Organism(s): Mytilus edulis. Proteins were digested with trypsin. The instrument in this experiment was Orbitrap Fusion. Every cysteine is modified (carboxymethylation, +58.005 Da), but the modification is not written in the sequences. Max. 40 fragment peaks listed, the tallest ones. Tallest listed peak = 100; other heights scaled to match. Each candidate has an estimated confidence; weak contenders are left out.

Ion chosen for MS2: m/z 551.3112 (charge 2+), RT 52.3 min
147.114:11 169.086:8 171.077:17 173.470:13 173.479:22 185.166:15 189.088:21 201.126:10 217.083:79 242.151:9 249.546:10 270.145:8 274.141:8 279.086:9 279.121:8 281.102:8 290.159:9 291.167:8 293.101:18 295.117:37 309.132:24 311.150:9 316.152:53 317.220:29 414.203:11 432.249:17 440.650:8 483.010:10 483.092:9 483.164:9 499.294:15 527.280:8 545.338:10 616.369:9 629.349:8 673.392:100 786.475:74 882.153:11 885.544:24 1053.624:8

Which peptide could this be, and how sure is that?
TDVLGAIN[+0.9840]GIK
Chance of being right: 99%
Could also be: none in contention

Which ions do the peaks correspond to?
  147.114 y1+ +K
  317.220 y3+ +GI
  432.249 y4+ +N[+0.9840]
  616.369 y6+ +AI
  673.392 y7+ +G
  786.475 y8+ +L
  885.544 y9+ +V
  217.083 b2+ +TD
  316.152 b3+ +V
  189.088 a2+
  242.151 int. LGA

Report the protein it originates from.
COL6A (MEDL_55952, A0A8S3URJ1), residues 78 to 88.

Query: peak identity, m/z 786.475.
The peak at m/z 786.475 comes from y8+, that is, the last 8 residues (LGAINGIK), charge 1+.